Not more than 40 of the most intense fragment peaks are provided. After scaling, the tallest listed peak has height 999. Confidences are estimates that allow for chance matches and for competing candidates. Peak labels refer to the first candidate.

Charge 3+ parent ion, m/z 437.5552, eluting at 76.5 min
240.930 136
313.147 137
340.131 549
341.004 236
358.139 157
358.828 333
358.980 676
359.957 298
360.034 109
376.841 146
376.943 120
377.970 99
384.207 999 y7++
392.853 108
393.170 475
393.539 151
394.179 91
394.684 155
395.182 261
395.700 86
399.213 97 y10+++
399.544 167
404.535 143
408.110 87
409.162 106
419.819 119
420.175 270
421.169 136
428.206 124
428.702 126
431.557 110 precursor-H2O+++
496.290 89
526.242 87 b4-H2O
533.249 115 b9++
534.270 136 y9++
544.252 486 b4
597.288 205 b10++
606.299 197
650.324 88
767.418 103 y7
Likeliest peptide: DKYHPGYFGKV
How sure: highly likely, 90%
Mods: none
Calculated monoisotopic mass: 1309.6455 Da
Mass error: -1.3 ppm
Cleavages seen: 5 of 10
Precursor neutral mass: 1309.644 Da
Residues the ladder does not order: Y3-H4, P5-G9

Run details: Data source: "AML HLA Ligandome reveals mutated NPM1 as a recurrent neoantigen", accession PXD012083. The material is from Homo sapiens. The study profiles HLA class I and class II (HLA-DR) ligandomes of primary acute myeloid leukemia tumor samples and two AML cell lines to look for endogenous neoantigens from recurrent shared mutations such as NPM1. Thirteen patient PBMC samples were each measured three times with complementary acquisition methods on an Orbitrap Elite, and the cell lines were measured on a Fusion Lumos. Experimental condition: material: peripheral blood mononuclear cells; clinical group: acute myeloid leukemia; extract: HLA-bound peptides (immunoprecipitation). The peptides under study were measured in the absence of a protease digestion step. Fragmented by CID.